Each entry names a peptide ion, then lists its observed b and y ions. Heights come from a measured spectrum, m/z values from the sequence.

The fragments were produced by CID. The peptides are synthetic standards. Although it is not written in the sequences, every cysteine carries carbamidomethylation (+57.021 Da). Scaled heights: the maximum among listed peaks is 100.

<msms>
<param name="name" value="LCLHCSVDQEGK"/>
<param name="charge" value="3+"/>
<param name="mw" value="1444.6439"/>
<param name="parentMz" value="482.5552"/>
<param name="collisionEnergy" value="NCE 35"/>
<mzs>204.134 262.636 274.122 333.177 342.651 381.685 386.167 387.206 435.702 461.235 461.700 493.215 524.265 530.230 557.244 576.262 586.772 621.766 650.276 666.787 675.331 684.296 762.363 771.328 870.396 922.393</mzs>
<intensities>7 2 15 2 4 1 4 2 5 34 17 3 7 13 4 33 100 10 1 61 8 1 6 2 2 5</intensities>
<ann>"y2" "b4(2+)" "b2" "y3" "b5(2+)" "y7(2+)" "b6(2+)" "b3" "b7(2+)" "y4" "y8(2+)" "b8(2+)" "b4" "y9(2+)" "b9(2+)" "y5" "y10(2+)" "b10(2+)" "b11(2+)" "y11(2+)" "y6" "b5" "y7" "b6" "b7" "y8"</ann>
</msms>

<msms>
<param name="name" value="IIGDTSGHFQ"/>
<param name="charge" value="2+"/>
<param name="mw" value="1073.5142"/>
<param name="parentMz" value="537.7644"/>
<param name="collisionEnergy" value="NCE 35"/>
<mzs>227.175 294.145 391.196 396.170 399.224 424.680 431.204 464.730 481.222 488.225 500.271 575.257 587.304 644.325 676.305 781.384 848.353 928.452</mzs>
<intensities>10 15 15 5 35 25 15 35 15 95 70 100 30 10 80 20 10 35</intensities>
<ann>"b2" "y2" "b8(2+)" "y7(2+)" "b4" "y8(2+)" "y3" "b9(2+)" "y9(2+)" "y4" "b5" "y5" "b6" "b7" "y6" "b8" "y8" "b9"</ann>
</msms>

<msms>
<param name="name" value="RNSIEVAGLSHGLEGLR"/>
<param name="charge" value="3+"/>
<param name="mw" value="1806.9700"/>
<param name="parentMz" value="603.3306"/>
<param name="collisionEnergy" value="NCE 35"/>
<mzs>175.119 271.151 345.224 350.193 358.183 385.711 391.219 414.222 434.735 471.267 474.267 491.277 514.280 519.788 555.307 582.810 587.351 611.320 644.373 667.862 669.362 699.378 725.904 732.384 760.894 769.420 770.416 781.432 817.436 826.442 827.437 868.464 940.521 981.548 1027.553 1038.569 1109.606</mzs>
<intensities>2 1 19 3 2 3 31 7 15 11 14 7 10 12 7 11 23 16 100 12 4 20 1 31 14 2 19 46 15 3 52 42 27 3 26 9 4</intensities>
<ann>"y1" "b2" "y3" "b6(2+)" "b3" "b7(2+)" "y7(2+)" "b8(2+)" "y8(2+)" "b4" "y4" "y9(2+)" "b10(2+)" "y10(2+)" "y11(2+)" "b11(2+)" "y5" "b12(2+)" "y6" "b13(2+)" "y13(2+)" "b6" "y14(2+)" "b14(2+)" "b15(2+)" "y15(2+)" "b7" "y7" "b16(2+)" "y16(2+)" "b8" "y8" "b9" "y9" "b10" "y10" "y11"</ann>
</msms>

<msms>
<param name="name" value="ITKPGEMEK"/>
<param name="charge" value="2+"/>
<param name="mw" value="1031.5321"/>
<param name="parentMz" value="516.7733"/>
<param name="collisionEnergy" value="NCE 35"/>
<mzs>215.139 276.155 313.679 343.234 379.199 407.196 409.707 443.721 460.231 497.308 536.238 593.260 626.351 690.313 757.391 818.408 886.434 919.455</mzs>
<intensities>6 2 2 3 1 7 44 2 22 8 2 6 5 100 3 24 7 6</intensities>
<ann>"b2" "y2" "b6(2+)" "b3" "b7(2+)" "y3" "y7(2+)" "b8(2+)" "y8(2+)" "b5" "y4" "y5" "b6" "y6" "b7" "y7" "b8" "y8"</ann>
</msms>

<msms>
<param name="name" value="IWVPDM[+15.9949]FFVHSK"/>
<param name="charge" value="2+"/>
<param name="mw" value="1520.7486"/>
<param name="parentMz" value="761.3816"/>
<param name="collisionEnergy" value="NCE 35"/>
<mzs>300.171 371.204 399.239 470.272 562.266 611.800 617.341 644.813 688.329 704.840 911.444 1026.471 1052.491 1123.524 1151.559 1222.593 1288.618 1375.650</mzs>
<intensities>26 3 12 2 20 41 3 1 2 8 7 1 2 100 3 15 3 2</intensities>
<ann>"b2" "y3" "b3" "y4" "y9(2+)" "y10(2+)" "y5" "b10(2+)" "b11(2+)" "y11(2+)" "y7" "y8" "b8" "y9" "b9" "y10" "b10" "b11"</ann>
</msms>